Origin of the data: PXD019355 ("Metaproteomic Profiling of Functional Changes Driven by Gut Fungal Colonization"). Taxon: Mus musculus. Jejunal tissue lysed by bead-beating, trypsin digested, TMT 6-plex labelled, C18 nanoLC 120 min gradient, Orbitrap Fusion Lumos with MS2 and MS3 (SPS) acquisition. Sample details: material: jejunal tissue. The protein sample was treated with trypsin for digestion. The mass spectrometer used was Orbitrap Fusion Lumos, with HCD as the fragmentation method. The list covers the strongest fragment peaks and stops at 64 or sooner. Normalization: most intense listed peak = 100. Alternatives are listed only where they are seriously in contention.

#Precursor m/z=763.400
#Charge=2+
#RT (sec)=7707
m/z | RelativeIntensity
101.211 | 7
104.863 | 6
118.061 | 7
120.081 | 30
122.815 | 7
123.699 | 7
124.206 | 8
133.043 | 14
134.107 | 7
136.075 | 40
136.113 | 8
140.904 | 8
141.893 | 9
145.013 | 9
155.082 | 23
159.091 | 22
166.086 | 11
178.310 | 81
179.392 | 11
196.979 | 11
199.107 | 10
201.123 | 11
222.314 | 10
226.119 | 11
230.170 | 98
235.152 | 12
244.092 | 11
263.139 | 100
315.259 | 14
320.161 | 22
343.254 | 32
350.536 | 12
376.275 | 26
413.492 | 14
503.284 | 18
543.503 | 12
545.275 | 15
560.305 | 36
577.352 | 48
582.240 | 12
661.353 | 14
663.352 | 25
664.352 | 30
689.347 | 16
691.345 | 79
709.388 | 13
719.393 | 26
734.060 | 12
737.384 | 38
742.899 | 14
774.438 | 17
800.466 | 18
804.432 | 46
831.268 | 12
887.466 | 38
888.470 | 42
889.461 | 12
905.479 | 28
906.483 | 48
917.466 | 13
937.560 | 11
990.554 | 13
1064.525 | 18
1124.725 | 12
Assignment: (+229.16)-LC(+57.02)GMLTLSTGPF
Confidence: secure, 99%
Other candidates: n/a
Modifications: a TMT 6/10/11-plex tag on the N-terminus and carbamidomethylation on C2
Chemical formula: C65[13C]4H113N14[15N]O19S2
Explained intensity: 44%
Cleavages seen: 9 of 11
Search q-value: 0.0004
Species: Mus musculus
Order not fixed by the main ion series: L7-T9
Ions assigned: 120.081 [immonium F], 133.043 [immonium C(cam)], 166.086 [y(1)], 230.170 [intact tag], 263.139 [y(2)], 315.259 [a(1)], 320.161 [y(3)], 343.254 [b(1)], 503.284 [b(2)], 560.305 [b(3)], 663.352 [a(4)], 691.345 [b(4)], 804.432 [b(5)], 887.466 [b(6)-H2O], 888.470 [b(6)-H2O M+1], 905.479 [b(6)]